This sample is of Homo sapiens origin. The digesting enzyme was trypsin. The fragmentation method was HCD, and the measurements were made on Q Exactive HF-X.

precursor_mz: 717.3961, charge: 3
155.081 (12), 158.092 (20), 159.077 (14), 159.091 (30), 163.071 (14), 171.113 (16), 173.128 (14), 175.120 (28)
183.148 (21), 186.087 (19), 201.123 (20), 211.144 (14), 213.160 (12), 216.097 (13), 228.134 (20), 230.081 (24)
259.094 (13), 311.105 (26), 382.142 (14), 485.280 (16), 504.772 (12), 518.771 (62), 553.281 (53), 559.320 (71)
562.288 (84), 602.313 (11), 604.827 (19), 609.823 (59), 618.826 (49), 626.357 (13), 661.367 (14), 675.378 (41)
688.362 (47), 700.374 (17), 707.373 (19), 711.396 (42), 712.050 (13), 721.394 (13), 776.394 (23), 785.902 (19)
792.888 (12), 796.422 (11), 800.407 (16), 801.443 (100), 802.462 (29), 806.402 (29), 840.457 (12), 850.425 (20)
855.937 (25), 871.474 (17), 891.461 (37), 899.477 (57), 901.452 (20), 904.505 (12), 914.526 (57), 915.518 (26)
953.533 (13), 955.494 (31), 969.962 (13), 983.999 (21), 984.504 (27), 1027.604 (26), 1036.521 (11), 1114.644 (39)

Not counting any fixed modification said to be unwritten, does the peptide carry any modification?
Nope.

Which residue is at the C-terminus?
Arginine, i.e. R.

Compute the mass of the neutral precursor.
2149.166 Da, which is the difference m/z − 1.00728 multiplied by 3.

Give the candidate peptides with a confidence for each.
1. MLVRENGVHSLIIEPVTSR | high, 99%

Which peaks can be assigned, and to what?
158.09 = y1-NH3 | 173.13 = internal SL-CO | 175.12 = y1 | 201.12 = internal SL | 213.16 = internal LV | 518.77 = b9++ | 553.28 = b10-H2O++ | 559.32 = y5 | 562.29 = b10++ | 609.82 = b11-H2O++ | 618.83 = b11++ | 626.36 = y11++ | 675.38 = b12++ | 688.36 = y6 | 711.40 = prec-H2O+++ | 796.42 = b14++ | 800.41 = b7 | 801.44 = y7 | 899.48 = b8 | 914.53 = y8 | 953.53 = y17++ | 1027.60 = y9 | 1036.52 = b9 | 1114.64 = y10

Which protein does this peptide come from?
Palladin (PALLD, Q8WX93), residues 1183 to 1201.